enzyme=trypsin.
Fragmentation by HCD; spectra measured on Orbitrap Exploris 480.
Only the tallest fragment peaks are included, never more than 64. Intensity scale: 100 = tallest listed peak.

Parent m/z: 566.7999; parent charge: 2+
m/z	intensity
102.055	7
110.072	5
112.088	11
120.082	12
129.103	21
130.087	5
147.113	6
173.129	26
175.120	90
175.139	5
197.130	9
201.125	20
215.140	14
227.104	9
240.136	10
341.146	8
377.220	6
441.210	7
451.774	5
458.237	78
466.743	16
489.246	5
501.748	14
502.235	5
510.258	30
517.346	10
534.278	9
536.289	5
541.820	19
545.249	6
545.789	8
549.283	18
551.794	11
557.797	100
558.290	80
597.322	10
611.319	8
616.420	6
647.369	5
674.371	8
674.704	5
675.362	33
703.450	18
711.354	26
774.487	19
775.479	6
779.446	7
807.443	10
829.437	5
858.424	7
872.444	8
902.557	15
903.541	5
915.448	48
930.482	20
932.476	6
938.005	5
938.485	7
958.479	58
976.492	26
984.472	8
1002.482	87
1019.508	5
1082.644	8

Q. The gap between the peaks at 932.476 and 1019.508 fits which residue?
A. The difference is 87.032, which corresponds to serine (S), residue mass 87.032.

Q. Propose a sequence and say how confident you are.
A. ISGFNRPGER (0.99)

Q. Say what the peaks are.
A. 102.055 immonium E | 112.088 immonium R-NH3 | 120.082 immonium F | 173.129 a2 | 175.120 y1 | 201.125 b2 | 240.136 b3-H2O | 441.210 y4-NH3 | 458.237 y4 | 466.743 y8++ | 501.748 y9-NH3++ | 502.235 b5-NH3 | 510.258 y9++ | 557.797 prec-H2O++ | 558.290 prec-NH3++ | 647.369 a6 | 675.362 b6 | 711.354 y6-NH3 | 829.437 b8 | 858.424 y7-NH3 | 915.448 y8-NH3 | 930.482 a9 | 932.476 y8 | 958.479 b9 | 1002.482 y9-NH3 | 1019.508 y9
Probable second peptide in the scan: ETGAASVTLKR/2 at m/z 566.82, with 517.346 y4 | 616.420 y5 | 703.450 y6 | 774.487 y7